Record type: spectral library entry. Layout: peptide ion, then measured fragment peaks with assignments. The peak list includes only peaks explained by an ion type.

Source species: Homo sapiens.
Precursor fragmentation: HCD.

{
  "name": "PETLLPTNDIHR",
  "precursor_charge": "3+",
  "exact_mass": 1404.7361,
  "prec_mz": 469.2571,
  "peaks": [[175.120,100,"y_1"],[852.434,72,"y_7"],[654.334,67,"y_5"],[441.235,54,"b_4"],[199.108,49,"a_2"],[554.322,49,"b_5"],[426.721,47,"y_7 2+"],[328.151,47,"b_3"],[227.104,45,"b_2"],[755.379,43,"y_6"],[425.264,43,"y_3"],[215.140,42,"int. TL"],[187.145,39,"int. TL-CO"],[540.291,35,"y_4"],[312.178,33,"y_2"],[526.325,32,"a_5"],[110.072,28,"immonium H"],[423.228,28,"b_4-H2O"],[834.423,24,"y_7-H2O"],[536.310,18,"b_5-H2O"],[310.142,18,"b_3-H2O"],[326.172,17,"int. ETL-H2O"],[413.240,16,"a_4"],[197.129,14,"int. TL-H2O"],[428.180,11,"int. PTND"],[637.312,11,"y_5-NH3"],[738.360,11,"y_6-NH3"],[158.093,11,"y_1-NH3"],[737.372,9,"y_6-H2O"],[327.670,9,"y_5 2+"],[417.717,9,"y_7-H2O 2+"],[213.136,8,"y_3 2+"],[965.518,7,"y_8"],[344.182,7,"int. ETL"],[483.263,4,"y_8 2+"]]
}
Posterior probability: 99%